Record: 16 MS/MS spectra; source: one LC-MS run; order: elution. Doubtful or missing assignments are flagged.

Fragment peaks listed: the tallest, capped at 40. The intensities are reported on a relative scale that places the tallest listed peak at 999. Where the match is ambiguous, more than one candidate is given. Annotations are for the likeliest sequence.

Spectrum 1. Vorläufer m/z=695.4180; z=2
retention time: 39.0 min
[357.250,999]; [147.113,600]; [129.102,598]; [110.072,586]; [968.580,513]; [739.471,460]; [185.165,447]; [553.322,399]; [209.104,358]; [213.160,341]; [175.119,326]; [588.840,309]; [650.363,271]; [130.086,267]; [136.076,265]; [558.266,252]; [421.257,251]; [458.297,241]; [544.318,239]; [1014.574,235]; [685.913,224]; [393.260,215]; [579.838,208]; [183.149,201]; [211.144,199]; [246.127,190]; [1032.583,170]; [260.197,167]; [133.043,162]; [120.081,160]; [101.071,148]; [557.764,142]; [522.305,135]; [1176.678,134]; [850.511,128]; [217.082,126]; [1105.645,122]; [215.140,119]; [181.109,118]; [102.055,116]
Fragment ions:
- y1 +K, 147.113
- y2 +L, 260.197
- y3 +P, 357.250
- y4 +T, 458.297
- y7 +PAL, 739.471
- y9 +TQ, 968.580
- y10 +H, 1105.645
- y10²⁺, 553.322
- y11 +A, 1176.678
- y11²⁺, 588.840
- b2 +IV, 213.160
- b4 +AH, 421.257
- b5 +T, 522.305
- b6 +Q, 650.363
- b10, 1032.583
- y1-H2O, 129.102
- y1-NH3, 130.086
- y8-NH3, 850.511
- y10-H2O²⁺, 544.318
- y11-H2O²⁺, 579.838
- b10-H2O, 1014.574
- a2, 185.165
- a4, 393.260
- p-H2O²⁺, 685.913
- int. AH-CO, 181.109
- int. PL-CO, 183.149
- int. AH, 209.104
- int. PL, 211.144
- int. LT, 215.140
- Imm-Q, 101.071
- Imm-H, 110.072
Interpretation: IVAHTQPALTPLK isolated at M+1
Estimated confidence: confident, 99%

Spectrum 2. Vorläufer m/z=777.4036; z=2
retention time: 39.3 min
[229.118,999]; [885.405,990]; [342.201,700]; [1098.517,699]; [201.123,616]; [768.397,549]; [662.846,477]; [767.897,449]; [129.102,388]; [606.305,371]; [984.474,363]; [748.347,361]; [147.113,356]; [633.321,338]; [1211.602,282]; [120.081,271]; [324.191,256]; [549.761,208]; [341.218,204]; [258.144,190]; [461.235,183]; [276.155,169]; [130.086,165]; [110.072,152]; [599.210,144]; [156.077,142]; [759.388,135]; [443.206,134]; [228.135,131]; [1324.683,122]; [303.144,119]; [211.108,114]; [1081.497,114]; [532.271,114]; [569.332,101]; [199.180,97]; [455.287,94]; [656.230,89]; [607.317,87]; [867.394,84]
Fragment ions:
- y1 +K, 147.113
- y2 +E, 276.155
- y4 +GQ, 461.235
- y5 +A, 532.271
- y6 +T, 633.321
- y7 +D, 748.347
- y8 +H, 885.405
- y8²⁺, 443.206
- y9 +V, 984.474
- y10 +N, 1098.517
- y10²⁺, 549.761
- y11 +L, 1211.602
- y11²⁺, 606.305
- y12 +L, 1324.683
- y12²⁺, 662.846
- b2 +EV, 229.118
- b3 +L, 342.201
- b4 +L, 455.287
- b5 +N, 569.332
- y1-H2O, 129.102
- y1-NH3, 130.086
- y2-H2O, 258.144
- y8-H2O, 867.394
- y10-NH3, 1081.497
- b2-H2O, 211.108
- b3-H2O, 324.191
- a2, 201.123
- p-H2O²⁺, 767.897
- int. LN, 228.135
- int. LLN, 341.218
- Imm-H, 110.072
- p-H2O²⁺+i, 768.397
Interpretation: EVLLNVHDTAGQEK isolated at M+1
Estimated confidence: confident, 99%

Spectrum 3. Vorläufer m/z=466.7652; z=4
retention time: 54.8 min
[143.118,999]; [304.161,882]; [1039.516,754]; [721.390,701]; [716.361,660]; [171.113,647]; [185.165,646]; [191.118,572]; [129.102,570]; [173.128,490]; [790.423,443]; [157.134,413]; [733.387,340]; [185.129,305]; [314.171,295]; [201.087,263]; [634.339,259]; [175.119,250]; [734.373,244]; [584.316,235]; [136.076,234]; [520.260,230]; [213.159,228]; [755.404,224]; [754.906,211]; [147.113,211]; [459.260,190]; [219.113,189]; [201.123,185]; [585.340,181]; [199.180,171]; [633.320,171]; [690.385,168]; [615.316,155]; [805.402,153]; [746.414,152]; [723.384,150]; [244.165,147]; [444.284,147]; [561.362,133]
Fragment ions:
- y1 +R, 175.119
- y2 +E, 304.161
- y5 +TLD, 633.320
- y6 +T, 734.373
- y7 +A, 805.402
- y9 +PH, 1039.516
- y9²⁺, 520.260
- y12²⁺ +LVK, 690.385
- y13²⁺ +E, 754.906
- y14²⁺ +A, 790.423
- b2 +IA, 185.129
- y6-H2O, 716.361
- a2, 157.134
- int. AEL, 314.171
- y13²⁺+i, 755.404
Interpretation: IAVAELVKPHATTLDER isolated at M+1
Estimated confidence: confident, 99%

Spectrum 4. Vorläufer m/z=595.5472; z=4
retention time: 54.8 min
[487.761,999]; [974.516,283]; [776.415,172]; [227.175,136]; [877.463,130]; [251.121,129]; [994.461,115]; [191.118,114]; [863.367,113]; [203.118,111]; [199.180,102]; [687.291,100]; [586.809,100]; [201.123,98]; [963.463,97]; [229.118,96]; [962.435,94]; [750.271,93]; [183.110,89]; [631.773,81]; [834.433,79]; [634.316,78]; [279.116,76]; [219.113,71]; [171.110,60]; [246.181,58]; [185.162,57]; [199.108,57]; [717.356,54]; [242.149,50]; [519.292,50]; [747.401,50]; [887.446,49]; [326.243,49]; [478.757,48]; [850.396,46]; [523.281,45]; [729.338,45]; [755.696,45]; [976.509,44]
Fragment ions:
- y4, 519.292
- y5 +D, 634.316
- y6 +L, 747.401
- y7 +S, 834.433
- y8 +C[Carbamidomethyl], 994.461
- y19³⁺, 717.356
- y20³⁺ +D, 755.696
- b2 +LD, 229.118
- a2, 201.123
Interpretation: LDSANNDKITALQC[Carbamidomethyl]SLDESRK isolated at M+1
Estimated confidence: fairly confident, 90%

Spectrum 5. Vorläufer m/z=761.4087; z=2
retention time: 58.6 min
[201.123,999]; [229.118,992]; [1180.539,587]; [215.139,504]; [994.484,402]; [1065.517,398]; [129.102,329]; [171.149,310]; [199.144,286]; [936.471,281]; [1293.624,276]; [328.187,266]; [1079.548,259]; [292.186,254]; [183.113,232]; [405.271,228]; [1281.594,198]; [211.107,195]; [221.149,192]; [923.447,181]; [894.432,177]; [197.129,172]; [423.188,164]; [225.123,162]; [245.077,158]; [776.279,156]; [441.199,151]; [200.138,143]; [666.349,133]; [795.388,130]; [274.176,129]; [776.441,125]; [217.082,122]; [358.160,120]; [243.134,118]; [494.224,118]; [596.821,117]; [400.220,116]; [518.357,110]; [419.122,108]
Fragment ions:
- y7, 894.432
- y9 +GK, 1079.548
- y10²⁺ +L, 596.821
- b2 +VV, 199.144
- b3 +E, 328.187
- a2, 171.149
Interpretation: VVELGKDEFNTLR isolated at M+2
Estimated confidence: tentative, 55%

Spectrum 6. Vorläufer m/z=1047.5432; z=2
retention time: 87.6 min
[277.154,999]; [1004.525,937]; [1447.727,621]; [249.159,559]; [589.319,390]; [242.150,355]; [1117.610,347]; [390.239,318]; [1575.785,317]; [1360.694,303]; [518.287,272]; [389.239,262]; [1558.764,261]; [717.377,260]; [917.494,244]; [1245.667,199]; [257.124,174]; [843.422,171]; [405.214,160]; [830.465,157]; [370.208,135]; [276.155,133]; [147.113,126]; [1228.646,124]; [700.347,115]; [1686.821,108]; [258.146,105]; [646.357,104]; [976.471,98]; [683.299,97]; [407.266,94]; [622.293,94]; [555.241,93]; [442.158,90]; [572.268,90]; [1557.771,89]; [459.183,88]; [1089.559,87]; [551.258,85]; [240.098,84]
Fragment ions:
- y1 +K, 147.113
- y2 +E, 276.155
- y3 +L, 389.239
- y4 +E, 518.287
- y5 +A, 589.319
- y6 +Q, 717.377
- y7 +L, 830.465
- y8 +S, 917.494
- y9 +S, 1004.525
- y10 +I, 1117.610
- y11 +Q, 1245.667
- y12 +D, 1360.694
- y13 +S, 1447.727
- b2 +LY, 277.154
- b3 +L, 390.239
- b5 +QQ, 646.357
- b8 +SDQ, 976.471
- b9 +I, 1089.559
- y2-H2O, 258.146
- y6-NH3, 700.347
- y11-NH3, 1228.646
- y15-H2O²⁺, 843.422
- b14-NH3, 1558.764
- b15-H2O, 1686.821
- a2, 249.159
- int. LQ, 242.150
- int. QQ, 257.124
- int. LQQ, 370.208
- int. YLQ, 405.214
- int. QQSD, 459.183
Interpretation: LYLQQSDQISSLQAELEK isolated at M+1
Estimated confidence: confident, 99%

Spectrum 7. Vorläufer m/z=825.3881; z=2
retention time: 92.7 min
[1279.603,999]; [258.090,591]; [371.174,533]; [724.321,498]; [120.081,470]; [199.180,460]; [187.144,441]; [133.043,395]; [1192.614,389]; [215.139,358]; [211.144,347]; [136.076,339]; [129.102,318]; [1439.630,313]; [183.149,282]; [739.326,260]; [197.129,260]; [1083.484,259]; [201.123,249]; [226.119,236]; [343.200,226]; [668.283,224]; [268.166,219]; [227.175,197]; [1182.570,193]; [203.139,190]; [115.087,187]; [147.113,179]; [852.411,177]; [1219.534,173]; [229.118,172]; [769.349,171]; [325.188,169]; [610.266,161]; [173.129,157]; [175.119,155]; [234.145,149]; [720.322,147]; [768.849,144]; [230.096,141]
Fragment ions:
- y2 +LA, 203.139
- y10, 1083.484
- y12 +PV, 1279.603
- y13 +C[Carbamidomethyl], 1439.630
- b2 +LP, 211.144
- b3 +C[Carbamidomethyl], 371.174
- b7, 769.349
- b11, 1219.534
- a2, 183.149
- Imm-C(cam), 133.043
Interpretation: LPC[Carbamidomethyl]PVSDAEVEVELA with a sodium ion in place of a proton (+21.982 Da) (unlocalised)
Estimated confidence: fairly confident, 90%

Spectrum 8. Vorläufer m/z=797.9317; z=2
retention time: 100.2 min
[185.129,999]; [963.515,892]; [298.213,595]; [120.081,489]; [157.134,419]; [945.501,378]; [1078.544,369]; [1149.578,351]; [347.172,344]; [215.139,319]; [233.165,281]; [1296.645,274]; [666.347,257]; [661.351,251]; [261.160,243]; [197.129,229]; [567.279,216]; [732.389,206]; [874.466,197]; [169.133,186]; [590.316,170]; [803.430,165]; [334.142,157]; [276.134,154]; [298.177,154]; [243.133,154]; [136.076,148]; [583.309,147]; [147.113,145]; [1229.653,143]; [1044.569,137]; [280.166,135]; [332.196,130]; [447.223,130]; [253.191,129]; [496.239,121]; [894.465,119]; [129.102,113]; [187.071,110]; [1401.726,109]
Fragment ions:
- y1 +K, 147.113
- y4 +DFS, 496.239
- y5 +A, 567.279
- y6 +V, 666.347
- y9 +PTV, 963.515
- y10 +D, 1078.544
- y11 +A, 1149.578
- y12 +F, 1296.645
- b2 +AL, 185.129
- b3 +L, 298.213
- y1-H2O, 129.102
- y9-H2O, 945.501
- a2, 157.134
- int. AD, 187.071
- int. LF-CO, 233.165
- int. LF, 261.160
- int. PTV-H2O, 280.166
- int. PTV, 298.177
- int. LFA, 332.196
- int. FAD, 334.142
- int. LFAD, 447.223
- int. PTVVAD, 583.309
- Imm-F, 120.081
Interpretation: ALLFADPTVVADFSK isolated at M+1
Estimated confidence: confident, 99%

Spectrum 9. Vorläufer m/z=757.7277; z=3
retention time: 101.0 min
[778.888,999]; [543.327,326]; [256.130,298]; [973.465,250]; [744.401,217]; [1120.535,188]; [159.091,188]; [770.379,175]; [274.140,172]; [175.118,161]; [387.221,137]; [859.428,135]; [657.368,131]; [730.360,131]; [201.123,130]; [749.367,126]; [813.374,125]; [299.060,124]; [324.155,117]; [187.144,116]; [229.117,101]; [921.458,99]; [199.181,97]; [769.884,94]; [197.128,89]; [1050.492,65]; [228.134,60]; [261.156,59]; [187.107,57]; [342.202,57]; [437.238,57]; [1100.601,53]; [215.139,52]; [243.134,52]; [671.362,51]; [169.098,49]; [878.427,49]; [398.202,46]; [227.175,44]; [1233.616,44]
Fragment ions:
- y1 +R, 175.118
- y5, 543.327
- y6 +N, 657.368
- y7 +S, 744.401
- y8 +D, 859.428
- y9 +N, 973.465
- y10 +F, 1120.535
- y11 +L, 1233.616
- y13²⁺ +PE, 730.360
- y14²⁺ +P, 778.888
- b3 +SSV, 274.140
- b4 +L, 387.221
- y14-H2O²⁺, 769.884
- y14-NH3²⁺, 770.379
- b3-H2O, 256.130
- int. SV-H2O, 169.098
- int. SV, 187.107
- int. VP, 197.128
- int. LL-CO, 199.181
- int. SL, 201.123
- int. EL-CO, 215.139
- int. LL, 227.175
- int. LD, 229.117
- int. EL, 243.134
- int. PPE, 324.155
- int. LLD, 342.202
- int. PPEL, 437.238
Interpretation: SSVLLDVPPELFNDSNPSLAR isolated at M+1
Estimated confidence: confident, 99%

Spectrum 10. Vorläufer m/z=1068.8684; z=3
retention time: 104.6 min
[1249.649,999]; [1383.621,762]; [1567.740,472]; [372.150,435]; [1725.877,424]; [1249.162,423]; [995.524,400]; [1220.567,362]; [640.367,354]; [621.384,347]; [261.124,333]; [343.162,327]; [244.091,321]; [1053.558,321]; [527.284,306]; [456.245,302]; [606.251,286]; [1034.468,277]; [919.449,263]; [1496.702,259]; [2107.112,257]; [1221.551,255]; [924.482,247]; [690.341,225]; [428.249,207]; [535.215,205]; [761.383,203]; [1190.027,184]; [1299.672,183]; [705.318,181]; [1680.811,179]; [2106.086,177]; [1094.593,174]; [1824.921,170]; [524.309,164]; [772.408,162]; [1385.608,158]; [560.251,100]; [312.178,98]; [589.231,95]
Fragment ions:
- y2 +HR, 312.178
- y5 +PLV, 621.384
- y8 +SSE, 924.482
- y9 +A, 995.524
- y10 +V, 1094.593
- y16, 1725.877
- y17 +V, 1824.921
- y20 +PAL, 2106.086
- y20²⁺, 1053.558
- b2 +DQ, 244.091
- b3 +Q, 372.150
- b4 +Y, 535.215
- b5 +A, 606.251
- b6 +V, 705.318
- b5-NH3, 589.231
- int. PYMPA, 560.251
Interpretation: DQQYAVPYMPALVSSDTQLVASSEPLVHR isolated at M+3
Estimated confidence: fairly confident, 90%

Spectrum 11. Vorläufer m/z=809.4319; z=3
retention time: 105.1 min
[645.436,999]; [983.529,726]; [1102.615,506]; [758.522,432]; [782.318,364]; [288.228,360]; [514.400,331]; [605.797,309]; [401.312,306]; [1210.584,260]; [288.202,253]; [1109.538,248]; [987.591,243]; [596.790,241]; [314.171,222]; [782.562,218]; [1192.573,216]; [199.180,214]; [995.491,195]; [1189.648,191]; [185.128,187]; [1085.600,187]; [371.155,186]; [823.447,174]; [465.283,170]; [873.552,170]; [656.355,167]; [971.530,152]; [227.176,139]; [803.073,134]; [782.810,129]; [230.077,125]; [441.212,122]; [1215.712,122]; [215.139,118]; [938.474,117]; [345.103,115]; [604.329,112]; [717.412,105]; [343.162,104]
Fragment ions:
- y2 +LR, 288.202
- y18²⁺, 983.529
- b4-NH3, 371.155
- b5-H2O, 441.212
- p-NH3³⁺, 803.073
Interpretation: QTSAAPPASVVDELLKDEVADLR isolated at M+2
Estimated confidence: tentative, 60%

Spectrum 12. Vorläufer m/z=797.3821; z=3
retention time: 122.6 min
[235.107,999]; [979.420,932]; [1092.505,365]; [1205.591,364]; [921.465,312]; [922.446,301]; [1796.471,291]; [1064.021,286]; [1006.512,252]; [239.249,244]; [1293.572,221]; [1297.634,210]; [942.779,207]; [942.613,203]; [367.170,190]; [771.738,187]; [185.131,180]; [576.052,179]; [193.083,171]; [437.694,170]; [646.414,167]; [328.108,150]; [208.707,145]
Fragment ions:
- y8, 979.420
- y9 +I, 1092.505
- y10 +I, 1205.591
- y16²⁺, 921.465
- y18²⁺ +GL, 1006.512
- y19²⁺ +D, 1064.021
- b12, 1297.634
- a2, 235.107
- int. AI, 185.131
Interpretation: DFDGLSVLEHAIIGESEEC[Carbamidomethyl]LR isolated at M+1
Estimated confidence: fairly confident, 90%

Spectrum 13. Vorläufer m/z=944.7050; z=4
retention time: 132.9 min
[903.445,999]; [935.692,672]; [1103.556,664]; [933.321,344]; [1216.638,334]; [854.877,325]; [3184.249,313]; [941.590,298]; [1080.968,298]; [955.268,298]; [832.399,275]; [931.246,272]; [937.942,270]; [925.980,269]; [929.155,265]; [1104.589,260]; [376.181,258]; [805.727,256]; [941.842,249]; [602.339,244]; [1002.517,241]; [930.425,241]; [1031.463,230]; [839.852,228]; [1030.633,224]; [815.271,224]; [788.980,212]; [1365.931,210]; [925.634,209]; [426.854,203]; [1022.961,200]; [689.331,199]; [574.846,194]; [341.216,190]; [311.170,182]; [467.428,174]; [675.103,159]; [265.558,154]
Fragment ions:
- y3 +NDK, 376.181
- y5 +II, 602.339
- y7 +DD, 832.399
- y8 +A, 903.445
- y9 +V, 1002.517
- y10 +T, 1103.556
- y11 +L, 1216.638
- b7, 689.331
- int. VLQ, 341.216
Interpretation: LMSAASQPDEASHGTEYDVAVLQSALTVADDIINDK isolated at M+1
Estimated confidence: tentative, 60%

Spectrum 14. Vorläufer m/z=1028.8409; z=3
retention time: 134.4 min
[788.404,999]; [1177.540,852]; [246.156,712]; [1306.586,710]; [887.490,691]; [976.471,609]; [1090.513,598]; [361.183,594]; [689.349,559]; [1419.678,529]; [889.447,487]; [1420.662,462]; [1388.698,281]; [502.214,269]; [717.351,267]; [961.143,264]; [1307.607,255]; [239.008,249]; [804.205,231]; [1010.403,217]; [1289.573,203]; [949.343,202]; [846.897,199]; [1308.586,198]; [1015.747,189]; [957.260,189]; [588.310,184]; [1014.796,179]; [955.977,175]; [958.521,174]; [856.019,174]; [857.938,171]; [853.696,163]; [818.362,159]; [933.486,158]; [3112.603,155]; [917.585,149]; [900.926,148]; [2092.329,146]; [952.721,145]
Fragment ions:
- y2 +AR, 246.156
- y3 +D, 361.183
- y5 +QV, 588.310
- y6 +E, 717.351
- y8 +TA, 889.447
- y9 +S, 976.471
- y10 +N, 1090.513
- y11 +S, 1177.540
- y12 +E, 1306.586
- y13 +L, 1419.678
- b6, 689.349
- b8 +VV, 887.490
- b9 +A, 958.521
- b13, 1388.698
- y12-NH3, 1289.573
Interpretation: SPIYEVVVADSLDYLLESNSTAEQVDAR isolated at M+1
Estimated confidence: confident, 99%

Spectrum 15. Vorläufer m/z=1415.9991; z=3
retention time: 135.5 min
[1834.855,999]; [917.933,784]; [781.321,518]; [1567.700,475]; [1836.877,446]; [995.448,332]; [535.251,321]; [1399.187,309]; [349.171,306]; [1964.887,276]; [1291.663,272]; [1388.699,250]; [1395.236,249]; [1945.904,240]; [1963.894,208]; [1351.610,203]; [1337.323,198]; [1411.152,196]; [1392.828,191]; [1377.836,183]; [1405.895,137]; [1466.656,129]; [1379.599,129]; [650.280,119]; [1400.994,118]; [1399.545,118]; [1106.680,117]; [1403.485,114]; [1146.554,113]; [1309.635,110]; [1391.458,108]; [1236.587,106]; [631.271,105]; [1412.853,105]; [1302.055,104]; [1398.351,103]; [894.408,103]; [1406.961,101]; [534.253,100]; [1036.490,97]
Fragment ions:
- y3 +SDK, 349.171
- y4 +W, 535.251
- y5 +D, 650.280
- y6 +M, 781.321
- y7 +I, 894.408
- y8 +T, 995.448
- y10 +LQ, 1236.587
- y11 +D, 1351.610
- y12 +D, 1466.656
- y13 +T, 1567.700
- y16 +PGI, 1834.855
- y16²⁺, 917.933
- y17 +E, 1963.894
- y17-H2O, 1945.904
- b6-H2O, 631.271
- y17+i, 1964.887
Interpretation: EGDFISIN[Deamidated]GTTGEIYNGAVQTIEPGITDDLQTIMDWSDK isolated at M+1
Estimated confidence: tentative, 40%
Also possible: EGDFISINGTTGEIYN[Deamidated]GAVQTIEPGITDDLQTIMDWSDK isolated at M+1 - doubtful, 35%; EGDFISINGTTGEIYNGAVQTIEPGITDDLQTIMDWSDK isolated at M+2 - doubtful, 15%
A deamidated peptide is hard to tell from a heavier isotope of the unmodified one.

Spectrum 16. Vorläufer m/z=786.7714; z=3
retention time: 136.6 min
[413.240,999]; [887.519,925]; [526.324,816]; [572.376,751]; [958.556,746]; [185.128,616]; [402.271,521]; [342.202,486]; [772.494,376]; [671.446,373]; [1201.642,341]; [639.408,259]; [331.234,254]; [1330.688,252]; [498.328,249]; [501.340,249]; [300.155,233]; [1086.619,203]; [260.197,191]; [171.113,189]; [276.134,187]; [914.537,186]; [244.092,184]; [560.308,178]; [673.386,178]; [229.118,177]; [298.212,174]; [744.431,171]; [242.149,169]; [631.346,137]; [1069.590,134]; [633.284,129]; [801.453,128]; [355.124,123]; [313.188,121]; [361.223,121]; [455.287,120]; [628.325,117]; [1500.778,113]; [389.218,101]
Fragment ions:
- y2 +IK, 260.197
- y3 +A, 331.234
- y4 +A, 402.271
- y5 +V, 501.340
- y6 +A, 572.376
- y7 +V, 671.446
- y8 +T, 772.494
- y9 +D, 887.519
- y10 +A, 958.556
- y11 +Q, 1086.619
- y12 +D, 1201.642
- y13 +E, 1330.688
- y15 +GL, 1500.778
- b2 +AI, 185.128
- b3 +I, 298.212
- b4 +D, 413.240
- b5 +L, 526.324
- b6 +I, 639.408
- b9 +FAG, 914.537
- y11-NH3, 1069.590
- a5, 498.328
- int. GL, 171.113
- int. ID, 229.118
- int. AGL, 242.149
- int. DQ, 244.092
- int. FAG, 276.134
- int. GLE, 300.155
- int. AVAA, 313.188
- int. IID, 342.202
- int. IFAG, 389.218
- int. IIDL, 455.287
Interpretation: AIIDLIFAGLEDQADTVAVAAIK isolated at M+1
Estimated confidence: confident, 99%

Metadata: This sample is of Giardia lamblia ATCC 50803 origin. Trophozoites grown to 80% confluence in TYI-S-33, PBS-washed pellets lysed in octyl glucopyranoside/6 M urea, reduced, alkylated, on-filter trypsin digest; label-free 150 min C18 reversed-phase gradient on Q Exactive Plus Orbitrap. The digest was prepared with trypsin. Instrument used: Q Exactive Plus. Fragmentation used: HCD.